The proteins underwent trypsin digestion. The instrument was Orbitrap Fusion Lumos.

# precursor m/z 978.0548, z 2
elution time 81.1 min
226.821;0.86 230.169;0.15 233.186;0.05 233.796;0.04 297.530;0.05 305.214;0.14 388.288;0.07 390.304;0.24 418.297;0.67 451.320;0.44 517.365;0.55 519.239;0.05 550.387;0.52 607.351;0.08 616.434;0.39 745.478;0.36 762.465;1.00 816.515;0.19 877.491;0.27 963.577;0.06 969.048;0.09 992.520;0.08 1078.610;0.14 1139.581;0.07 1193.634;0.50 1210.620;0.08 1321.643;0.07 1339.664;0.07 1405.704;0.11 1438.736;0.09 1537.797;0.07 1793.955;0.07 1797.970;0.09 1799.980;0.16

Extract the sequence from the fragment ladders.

Neutral mass 1954.095 Da (precursor m/z 978.0548, 2+).

y series read C-terminus first; origin at water plus a proton (19.018):
y1 451.320: +432.302 = K(+304.21)
y2 550.387: +99.067 = V
y4 762.465: +212.078 = a gap (could be D + P, in either order)
y5 877.491: +115.026 = D
y6 992.520: +115.029 = D
y7 1139.581: +147.061 = F
y8 1210.620: +71.039 = A
y9 1339.664: +129.044 = E
y10 1438.736: +99.072 = V
y11 1537.797: +99.061 = V
Between the last y ion and the whole peptide (MH+): 417.31 = L/I with the terminal +304.21

b series, read from the N-terminus, starting from a proton (1.007):
b1 418.297: +417.290 = L/I with the terminal +304.21
b2 517.365: +99.068 = V
b3 616.434: +99.069 = V
b4 745.478: +129.044 = E
b5 816.515: +71.037 = A
b6 963.577: +147.062 = F
b7 1078.610: +115.033 = D
b8 1193.634: +115.024 = D
b10 1405.704: +212.070 = a gap (could be D + P, in either order)
From the final b ion to the full peptide (MH+, water subtracted): 531.39 = a gap (could be K(+304.21) + V, in either order)

That gives [+304.2071]-LVVEAFDD(212.070 Da)VK[+304.2071]; these steps do not settle the rest. L = Leu or Ile.

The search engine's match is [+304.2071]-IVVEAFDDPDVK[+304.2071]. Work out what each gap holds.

PD accounts for the 212.070 gap (calc. 212.080).
Peptide mass: 1954.091 Da (calculated).

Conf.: almost certain
Peak assignments:
mz,ion
305.214,intact tag
390.304,a1
418.297,b1
451.320,y1
517.365,b2
550.387,y2
616.434,b3
745.478,b4
762.465,y4
816.515,b5
877.491,y5
963.577,b6
969.048,precursor-H2O++
992.520,y6
1078.610,b7
1139.581,y7
1193.634,b8
1210.620,y8
1321.643,y9-H2O
1339.664,y9
1405.704,b10
1438.736,y10
1537.797,y11